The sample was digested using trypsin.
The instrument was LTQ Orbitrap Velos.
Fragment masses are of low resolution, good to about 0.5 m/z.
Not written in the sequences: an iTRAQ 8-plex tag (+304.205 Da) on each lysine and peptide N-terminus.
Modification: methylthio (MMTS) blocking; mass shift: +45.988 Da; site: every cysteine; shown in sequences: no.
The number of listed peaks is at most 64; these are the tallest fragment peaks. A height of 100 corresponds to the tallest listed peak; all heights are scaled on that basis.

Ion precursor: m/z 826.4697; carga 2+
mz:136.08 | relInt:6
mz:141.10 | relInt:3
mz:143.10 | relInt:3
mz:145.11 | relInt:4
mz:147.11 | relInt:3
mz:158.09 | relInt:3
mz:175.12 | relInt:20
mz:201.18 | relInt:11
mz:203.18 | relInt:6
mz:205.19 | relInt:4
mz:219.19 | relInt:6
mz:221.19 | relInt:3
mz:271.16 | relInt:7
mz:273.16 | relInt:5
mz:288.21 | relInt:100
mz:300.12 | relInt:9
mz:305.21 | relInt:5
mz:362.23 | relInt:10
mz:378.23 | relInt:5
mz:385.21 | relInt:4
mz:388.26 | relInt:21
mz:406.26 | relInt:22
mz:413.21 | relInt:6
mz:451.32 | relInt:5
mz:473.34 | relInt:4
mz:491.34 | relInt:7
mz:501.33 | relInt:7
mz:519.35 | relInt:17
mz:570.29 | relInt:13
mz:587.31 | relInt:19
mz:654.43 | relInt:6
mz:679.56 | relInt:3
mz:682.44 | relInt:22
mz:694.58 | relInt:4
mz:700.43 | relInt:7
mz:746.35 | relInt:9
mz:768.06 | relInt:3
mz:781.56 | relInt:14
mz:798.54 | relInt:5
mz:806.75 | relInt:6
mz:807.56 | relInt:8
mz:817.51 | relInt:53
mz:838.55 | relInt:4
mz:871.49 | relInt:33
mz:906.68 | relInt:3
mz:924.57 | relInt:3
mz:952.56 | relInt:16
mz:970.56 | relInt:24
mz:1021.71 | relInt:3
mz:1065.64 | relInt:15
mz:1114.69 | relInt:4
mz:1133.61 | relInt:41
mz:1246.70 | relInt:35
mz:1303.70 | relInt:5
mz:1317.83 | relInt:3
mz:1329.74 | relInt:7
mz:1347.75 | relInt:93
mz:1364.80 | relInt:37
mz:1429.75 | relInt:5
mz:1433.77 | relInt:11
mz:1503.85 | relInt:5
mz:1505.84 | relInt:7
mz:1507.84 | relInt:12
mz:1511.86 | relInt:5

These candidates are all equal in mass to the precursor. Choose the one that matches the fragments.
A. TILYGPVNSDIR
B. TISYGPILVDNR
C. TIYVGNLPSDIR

Choice C, TIYVGNLPSDIR. b and y ions matched in the spectrum: 7 for A, 5 for B and 16 for C.

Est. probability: 0.99
Fragment matches:
y1	175.12
y2	288.21
y5	587.31
y6	700.43
y8	871.49
y9	970.56
y10	1133.61
y11	1246.70
b1	406.26
b2	519.35
b3	682.44
b4	781.56
b5	838.55
b6	952.56
b7	1065.64
b10	1364.80
y1-NH3	158.09
y2-NH3	271.16
y3-H2O	385.21
y4-NH3	473.34
y5-NH3	570.29
b2-H2O	501.33
b10-NH3	1347.75
a1	378.23
a2	491.34
a3	654.43
a6	924.57
precursor-H2O^2	817.51
Imm-Y	136.08